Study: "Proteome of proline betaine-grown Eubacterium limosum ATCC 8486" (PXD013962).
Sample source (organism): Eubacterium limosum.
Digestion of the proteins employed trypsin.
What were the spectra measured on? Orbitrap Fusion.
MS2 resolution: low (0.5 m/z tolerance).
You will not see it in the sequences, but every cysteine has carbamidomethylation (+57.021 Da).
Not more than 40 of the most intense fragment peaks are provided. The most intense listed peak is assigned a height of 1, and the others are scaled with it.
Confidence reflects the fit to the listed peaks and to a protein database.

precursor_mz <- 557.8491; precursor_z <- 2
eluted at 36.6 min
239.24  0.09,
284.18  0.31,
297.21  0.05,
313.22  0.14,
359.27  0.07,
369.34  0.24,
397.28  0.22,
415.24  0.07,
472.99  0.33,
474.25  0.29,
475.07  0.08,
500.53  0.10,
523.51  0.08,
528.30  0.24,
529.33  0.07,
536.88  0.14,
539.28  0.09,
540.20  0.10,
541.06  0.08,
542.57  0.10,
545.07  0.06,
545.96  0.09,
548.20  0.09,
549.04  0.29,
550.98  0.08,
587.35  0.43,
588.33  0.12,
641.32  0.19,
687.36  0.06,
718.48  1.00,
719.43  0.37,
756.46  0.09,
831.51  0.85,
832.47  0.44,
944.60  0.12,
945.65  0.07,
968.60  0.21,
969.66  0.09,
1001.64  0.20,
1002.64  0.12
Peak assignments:
284.18 b3
359.27 y3
369.34 a4
397.28 b4
472.99 y8^2
474.25 y4
475.07 y4 M+1
528.30 b5
529.33 b5 M+1
549.04 precursor-H2O^2
587.35 y5
588.33 y5 M+1
641.32 b6
718.48 y6
719.43 y6 M+1
756.46 b7
831.51 y7
832.47 y7 M+1
944.60 y8
945.65 y8 M+1
968.60 b9
969.66 b9 M+1
1001.64 y9
1002.64 y9 M+1
Sequence: IGILMLDLVK
How sure: near certain
Formula: C52H95N11O13S
Precursor mass error: +0.4 ppm
Explained intensity: 82%
Backbone bonds with an ion: 8 of 9
Protein: ATP-binding protein (B2M23_09615, A0AAC9QUC8)
Residues: 330-339
Measured neutral mass: 1113.684 Da
Order not fixed by the main ion series: L8-V9